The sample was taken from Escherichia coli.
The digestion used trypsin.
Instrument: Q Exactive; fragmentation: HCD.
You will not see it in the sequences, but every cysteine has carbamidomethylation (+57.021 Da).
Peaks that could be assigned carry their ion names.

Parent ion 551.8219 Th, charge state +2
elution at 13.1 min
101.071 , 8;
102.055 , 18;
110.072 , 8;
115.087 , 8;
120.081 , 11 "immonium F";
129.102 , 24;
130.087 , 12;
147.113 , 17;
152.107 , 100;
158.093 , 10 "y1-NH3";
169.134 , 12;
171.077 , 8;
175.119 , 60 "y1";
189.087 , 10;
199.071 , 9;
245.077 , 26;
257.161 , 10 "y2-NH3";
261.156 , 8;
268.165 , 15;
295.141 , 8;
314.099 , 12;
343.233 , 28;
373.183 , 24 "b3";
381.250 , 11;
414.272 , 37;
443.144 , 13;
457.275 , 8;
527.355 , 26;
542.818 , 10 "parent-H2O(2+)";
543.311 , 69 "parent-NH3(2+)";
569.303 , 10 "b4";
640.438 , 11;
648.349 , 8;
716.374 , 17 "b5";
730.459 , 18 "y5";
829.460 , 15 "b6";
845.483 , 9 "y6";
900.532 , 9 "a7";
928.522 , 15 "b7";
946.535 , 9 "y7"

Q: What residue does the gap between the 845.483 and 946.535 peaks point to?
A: For a gap of 101.052, the match is threonine (T), with residue mass 101.048.

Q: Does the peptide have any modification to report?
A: Yes, this peptide carries crotonylation on K4.

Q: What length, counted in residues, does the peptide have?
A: A total of 8 residues.

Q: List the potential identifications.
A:
1. RTDK[+68.0262]FIVR 99%

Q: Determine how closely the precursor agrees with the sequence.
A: Compared with the calculated m/z (551.8220), the error amounts to -0.2 ppm.

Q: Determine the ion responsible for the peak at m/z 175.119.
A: At m/z 175.119 the ion is y1, which denotes the last residue (R), charge 1+.